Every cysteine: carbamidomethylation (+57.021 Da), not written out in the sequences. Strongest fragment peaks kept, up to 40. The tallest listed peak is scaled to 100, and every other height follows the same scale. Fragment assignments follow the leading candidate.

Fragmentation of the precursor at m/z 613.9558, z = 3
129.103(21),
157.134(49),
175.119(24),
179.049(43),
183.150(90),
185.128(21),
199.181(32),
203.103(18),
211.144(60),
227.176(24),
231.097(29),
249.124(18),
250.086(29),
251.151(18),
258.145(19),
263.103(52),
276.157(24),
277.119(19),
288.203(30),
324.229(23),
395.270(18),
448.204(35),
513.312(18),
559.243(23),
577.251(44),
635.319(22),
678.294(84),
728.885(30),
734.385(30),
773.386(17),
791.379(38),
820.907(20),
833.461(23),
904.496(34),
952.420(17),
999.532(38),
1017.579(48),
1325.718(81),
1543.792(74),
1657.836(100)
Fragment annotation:
129.103	y1-H2O
249.124	a2
258.145	y2-H2O
276.157	y2
277.119	b2
448.204	y4
559.243	b5-H2O
577.251	b5
678.294	y6
773.386	b7-H2O
791.379	b7
Best match: FENSVITEEITEGDEK
Probability: 90%
Chemical formula: C78H122N18O33; Share of listed intensity explained: 24%; Bond coverage: 6 of 15; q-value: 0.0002

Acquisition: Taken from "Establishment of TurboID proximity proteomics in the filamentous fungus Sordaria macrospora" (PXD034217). In terms of species, the sample is from Sordaria macrospora. The study establishes TurboID-based proximity labeling (BioID) in the filamentous fungus Sordaria macrospora, using the STRIPAK complex interactor SCI1 as bait. Four biological replicates of a deletion strain complemented with SCI1-TurboID and four of a control strain expressing free TurboID were biotin-boosted, and biotinylated proteins were affinity-enriched and quantified label-free. Sample details: material: mycelium; medium: Sordaria Westergaard's medium with 50 nM biotin and 40 mg/L arginine; time: 4 days growth; treatment: biotin boost 10 µM, 30 min; extract: biotin affinity purification (Strep-Tactin). The digesting enzyme was trypsin. The data come from Q Exactive HF. Charge deconvolution was applied to those fragments whose charge was readable.